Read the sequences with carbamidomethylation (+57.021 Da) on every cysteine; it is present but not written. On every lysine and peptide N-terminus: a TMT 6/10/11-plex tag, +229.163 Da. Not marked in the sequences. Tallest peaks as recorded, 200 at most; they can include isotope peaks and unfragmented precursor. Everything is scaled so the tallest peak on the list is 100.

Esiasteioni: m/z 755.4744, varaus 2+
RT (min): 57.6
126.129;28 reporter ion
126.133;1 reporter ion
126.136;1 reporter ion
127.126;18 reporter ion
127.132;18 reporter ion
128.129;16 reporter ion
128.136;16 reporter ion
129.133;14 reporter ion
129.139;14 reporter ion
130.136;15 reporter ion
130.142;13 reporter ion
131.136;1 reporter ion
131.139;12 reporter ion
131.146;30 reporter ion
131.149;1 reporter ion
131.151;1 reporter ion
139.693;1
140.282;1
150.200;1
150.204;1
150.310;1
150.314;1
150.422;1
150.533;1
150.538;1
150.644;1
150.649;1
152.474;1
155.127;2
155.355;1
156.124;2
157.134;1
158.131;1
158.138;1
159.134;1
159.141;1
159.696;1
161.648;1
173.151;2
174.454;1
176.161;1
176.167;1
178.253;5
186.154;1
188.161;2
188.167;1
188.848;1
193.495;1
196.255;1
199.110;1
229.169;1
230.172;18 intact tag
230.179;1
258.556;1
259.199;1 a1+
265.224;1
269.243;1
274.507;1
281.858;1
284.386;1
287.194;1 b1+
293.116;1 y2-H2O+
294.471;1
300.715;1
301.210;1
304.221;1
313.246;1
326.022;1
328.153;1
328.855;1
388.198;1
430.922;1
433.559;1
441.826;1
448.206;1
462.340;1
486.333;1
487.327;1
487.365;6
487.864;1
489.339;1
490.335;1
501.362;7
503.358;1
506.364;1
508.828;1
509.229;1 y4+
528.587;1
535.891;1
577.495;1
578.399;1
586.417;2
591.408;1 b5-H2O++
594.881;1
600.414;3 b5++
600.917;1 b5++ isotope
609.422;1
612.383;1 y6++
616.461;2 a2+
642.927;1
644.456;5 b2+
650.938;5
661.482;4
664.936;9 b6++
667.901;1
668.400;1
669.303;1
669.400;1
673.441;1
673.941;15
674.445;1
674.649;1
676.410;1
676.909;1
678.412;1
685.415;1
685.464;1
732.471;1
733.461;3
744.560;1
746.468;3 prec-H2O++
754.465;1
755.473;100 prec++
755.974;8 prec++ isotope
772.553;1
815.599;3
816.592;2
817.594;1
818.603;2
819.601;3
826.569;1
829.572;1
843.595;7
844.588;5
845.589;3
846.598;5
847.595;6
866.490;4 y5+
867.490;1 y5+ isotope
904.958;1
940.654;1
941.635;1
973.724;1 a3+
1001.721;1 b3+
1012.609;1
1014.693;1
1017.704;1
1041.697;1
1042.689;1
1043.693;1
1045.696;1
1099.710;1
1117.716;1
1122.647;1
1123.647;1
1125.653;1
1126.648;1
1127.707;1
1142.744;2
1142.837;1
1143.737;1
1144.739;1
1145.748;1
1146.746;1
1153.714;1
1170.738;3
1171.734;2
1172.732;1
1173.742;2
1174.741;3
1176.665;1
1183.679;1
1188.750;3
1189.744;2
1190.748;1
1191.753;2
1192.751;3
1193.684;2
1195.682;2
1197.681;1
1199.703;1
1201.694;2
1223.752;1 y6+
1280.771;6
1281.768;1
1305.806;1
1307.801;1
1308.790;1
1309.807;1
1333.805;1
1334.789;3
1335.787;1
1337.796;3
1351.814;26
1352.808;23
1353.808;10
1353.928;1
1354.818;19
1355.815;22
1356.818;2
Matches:
1. GKKPTEY - 70%
2. anything else - 30%

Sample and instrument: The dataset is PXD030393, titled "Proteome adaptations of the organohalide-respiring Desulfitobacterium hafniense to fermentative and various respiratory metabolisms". This one is from Desulfitobacterium hafniense DCB-2. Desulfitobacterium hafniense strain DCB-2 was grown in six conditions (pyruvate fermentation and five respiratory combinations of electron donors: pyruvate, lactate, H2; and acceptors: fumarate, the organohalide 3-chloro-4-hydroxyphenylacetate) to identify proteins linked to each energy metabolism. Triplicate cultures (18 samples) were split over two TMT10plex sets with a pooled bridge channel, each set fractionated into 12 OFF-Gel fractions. Recorded for this sample: strain: DCB-2; material: cells; extract: OFF-Gel peptide fraction; fraction: 11. Proteins were digested with trypsin. Mass spectrometer: Orbitrap Fusion Lumos. Fragmentation method: HCD.